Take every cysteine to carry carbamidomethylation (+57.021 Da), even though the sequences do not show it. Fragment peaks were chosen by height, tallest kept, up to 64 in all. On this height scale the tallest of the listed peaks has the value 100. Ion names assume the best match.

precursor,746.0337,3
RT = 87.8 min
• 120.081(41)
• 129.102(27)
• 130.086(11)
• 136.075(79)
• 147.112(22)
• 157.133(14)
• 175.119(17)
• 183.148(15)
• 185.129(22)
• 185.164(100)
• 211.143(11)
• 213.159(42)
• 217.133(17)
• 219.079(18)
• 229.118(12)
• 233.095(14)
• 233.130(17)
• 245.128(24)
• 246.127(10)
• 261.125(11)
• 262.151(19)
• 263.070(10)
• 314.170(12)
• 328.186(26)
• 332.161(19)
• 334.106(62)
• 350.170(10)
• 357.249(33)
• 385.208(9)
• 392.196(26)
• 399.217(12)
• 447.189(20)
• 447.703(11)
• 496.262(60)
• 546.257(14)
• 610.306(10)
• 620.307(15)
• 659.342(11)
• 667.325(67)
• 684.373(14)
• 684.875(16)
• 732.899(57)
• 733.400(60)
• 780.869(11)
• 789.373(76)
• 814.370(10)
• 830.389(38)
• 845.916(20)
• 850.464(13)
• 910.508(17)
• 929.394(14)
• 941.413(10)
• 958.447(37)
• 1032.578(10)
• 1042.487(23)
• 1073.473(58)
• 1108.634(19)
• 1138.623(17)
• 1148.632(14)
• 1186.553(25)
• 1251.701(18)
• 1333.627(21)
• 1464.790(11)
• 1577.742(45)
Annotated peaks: a2 at 185.164, Y immonium at 136.075, y13²⁺ at 789.373, y6 at 667.325, internal DAM[Oxidation] at 334.106, y4 at 496.262, y9 at 1073.473, y13 at 1577.742, b2 at 213.159, F immonium at 120.081, y7 at 830.389, y8 at 958.447, internal PFF at 392.196, b3 at 328.186, y10 at 1186.553, internal PF at 245.128, y11 at 1333.627, y14²⁺ at 845.916, internal LDAM[Oxidation] at 447.189, y2 at 262.151, internal AM[Oxidation]L at 332.161, internal AM[Oxidation] at 219.079, internal PF-CO at 217.133, internal M[Oxidation]L-CO at 233.130, y1 at 175.119, internal LP-CO at 183.148, internal PFFID at 620.307, b5 at 546.257, internal LD at 229.118, internal M[Oxidation]L at 261.125, internal LP at 211.143, b6 at 659.342, y13-NH3²⁺ at 780.869, y5 at 610.306, y8-NH3 at 941.413
Possible identities:
  VLDAM[Oxidation]LPFFIDQYGNPHSR (99%)
Modifications: oxidation on M5
Monoisotopic mass: 2235.0783 Da
Mass error: +0.4 ppm
Bonds covered: 14 of 18

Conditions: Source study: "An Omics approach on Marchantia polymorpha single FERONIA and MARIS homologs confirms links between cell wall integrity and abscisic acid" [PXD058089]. Sample from Marchantia polymorpha. The sample: run type: fraction series; material: thallus with rhizoids; pooled conditions: Tak-1, Tak-2, Mpfer-1, Mpmri-1; extract: strong cation exchange fractionation; fraction: SCX fraction 8. The enzyme used for digestion was trypsin. Tandem mass spectra were obtained on Q Exactive Plus by means of HCD fragmentation.